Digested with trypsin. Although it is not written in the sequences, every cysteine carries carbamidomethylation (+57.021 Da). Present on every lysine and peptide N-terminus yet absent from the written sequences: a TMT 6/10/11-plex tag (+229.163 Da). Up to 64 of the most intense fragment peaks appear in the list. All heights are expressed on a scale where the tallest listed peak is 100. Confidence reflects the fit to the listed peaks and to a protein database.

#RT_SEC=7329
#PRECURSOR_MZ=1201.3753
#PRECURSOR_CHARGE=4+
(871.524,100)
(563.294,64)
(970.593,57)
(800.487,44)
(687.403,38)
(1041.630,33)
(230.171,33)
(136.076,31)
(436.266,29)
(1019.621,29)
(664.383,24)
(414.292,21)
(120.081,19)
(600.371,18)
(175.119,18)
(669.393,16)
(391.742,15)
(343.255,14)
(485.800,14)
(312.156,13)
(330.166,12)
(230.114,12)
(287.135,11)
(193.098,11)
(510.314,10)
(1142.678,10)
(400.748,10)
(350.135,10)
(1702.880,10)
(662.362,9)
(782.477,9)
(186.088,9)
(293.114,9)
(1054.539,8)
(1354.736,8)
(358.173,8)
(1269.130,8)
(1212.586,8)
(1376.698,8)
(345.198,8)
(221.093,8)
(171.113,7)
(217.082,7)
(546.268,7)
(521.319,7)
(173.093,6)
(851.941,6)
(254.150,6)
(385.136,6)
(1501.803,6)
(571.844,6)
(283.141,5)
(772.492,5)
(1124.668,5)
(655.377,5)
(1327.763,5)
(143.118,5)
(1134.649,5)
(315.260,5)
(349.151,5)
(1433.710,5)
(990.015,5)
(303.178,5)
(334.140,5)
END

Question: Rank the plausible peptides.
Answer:
1) IAWSLAVATQGYEGFIDTLLNSDEYLSNFGYDKVPYQR (highly likely)

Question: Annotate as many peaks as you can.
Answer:
175.119	y1 +R
303.178	y2 +Q
563.294	y4 +PY
662.362	y5 +V
1019.621	y6 +K
510.314	y6^2
1134.649	y7 +D
1354.736	y9 +GY
1501.803	y10 +F
1702.880	y12 +SN
851.941	y12^2
990.015	y14^2 +YL
1054.539	y15^2 +E
1212.586	y18^2 +NSD
1269.130	y19^2 +L
1433.710	y22^2 +DTL
343.255	b1 +I
414.292	b2 +A
600.371	b3 +W
687.403	b4 +S
800.487	b5 +L
871.524	b6 +A
970.593	b7 +V
1041.630	b8 +A
1142.678	b9 +T
1327.763	b11 +QG
546.268	y4-NH3
669.393	b4-H2O
782.477	b5-H2O
1124.668	b9-H2O
315.260	a1
772.492	a5
143.118	AV-CO internal
171.113	AV internal
173.093	AT internal
186.088	QG internal
193.098	GY-CO internal
217.082	DT internal
221.093	GY internal
230.114	TQ internal
287.135	TQG internal
293.114	YE internal
312.156	IDT-H2O internal
330.166	IDT internal
334.140	EGF internal
349.151	QGY internal
350.135	GYE internal
358.173	ATQG internal
120.081	imm(F)
136.076	imm(Y)
230.171	cleaved tag

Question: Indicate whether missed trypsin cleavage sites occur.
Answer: Uncut after K33; total 1.

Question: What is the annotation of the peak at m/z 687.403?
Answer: The signal at m/z 687.403 corresponds to b4, namely the first 4 residues (IAWS), charge 1+.

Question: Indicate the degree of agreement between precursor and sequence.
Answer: The m/z should be 1201.3653 in theory, so the error is +8.3 ppm.